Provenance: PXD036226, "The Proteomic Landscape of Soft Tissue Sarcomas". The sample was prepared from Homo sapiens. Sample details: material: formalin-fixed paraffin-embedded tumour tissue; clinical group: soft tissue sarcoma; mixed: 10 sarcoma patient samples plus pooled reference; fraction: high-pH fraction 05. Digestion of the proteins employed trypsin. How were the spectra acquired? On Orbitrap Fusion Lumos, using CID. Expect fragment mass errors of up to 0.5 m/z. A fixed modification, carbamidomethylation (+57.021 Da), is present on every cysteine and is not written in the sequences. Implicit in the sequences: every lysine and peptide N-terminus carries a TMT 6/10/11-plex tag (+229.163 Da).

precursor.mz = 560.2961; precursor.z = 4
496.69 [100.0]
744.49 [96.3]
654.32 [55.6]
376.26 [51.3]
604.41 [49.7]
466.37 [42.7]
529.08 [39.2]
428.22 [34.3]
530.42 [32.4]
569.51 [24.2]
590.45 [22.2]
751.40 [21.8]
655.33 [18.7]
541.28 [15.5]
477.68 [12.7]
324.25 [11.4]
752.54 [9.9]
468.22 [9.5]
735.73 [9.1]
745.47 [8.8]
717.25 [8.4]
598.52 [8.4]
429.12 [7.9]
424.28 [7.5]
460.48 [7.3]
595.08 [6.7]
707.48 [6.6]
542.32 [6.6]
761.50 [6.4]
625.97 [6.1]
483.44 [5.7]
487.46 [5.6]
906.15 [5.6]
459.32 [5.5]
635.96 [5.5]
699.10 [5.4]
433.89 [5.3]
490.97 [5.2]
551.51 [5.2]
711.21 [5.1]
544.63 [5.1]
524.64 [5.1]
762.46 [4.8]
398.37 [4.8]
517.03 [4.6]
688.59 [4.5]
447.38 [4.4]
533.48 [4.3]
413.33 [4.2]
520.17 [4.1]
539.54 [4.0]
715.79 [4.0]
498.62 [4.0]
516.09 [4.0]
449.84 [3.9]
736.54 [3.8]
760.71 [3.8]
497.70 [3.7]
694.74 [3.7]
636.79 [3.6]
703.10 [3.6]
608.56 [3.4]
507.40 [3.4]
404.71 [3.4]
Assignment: YPVVHPHPNCGPPEPGVR (high, 99%)
Bonds covered: 5 of 17 | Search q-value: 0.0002 | From protein: Hyaluronan and proteoglycan link protein 3 (HAPLN3, Q96S86) | Position in protein: 323-340
Peaks accounted for: 376.26 -> y7^2; 428.22 -> y4; 429.12 -> y4 iso1; 477.68 -> b10^3; 496.69 -> b11^3; 529.08 -> b12^3; 530.42 -> b7^2; 590.45 -> y11^2; 604.41 -> b14^3; 654.32 -> y6; 655.33 -> y6 iso1; 735.73 -> b11-18^2 or b11-17^2; 744.49 -> b11^2; 751.40 -> y7; 752.54 -> y7 iso1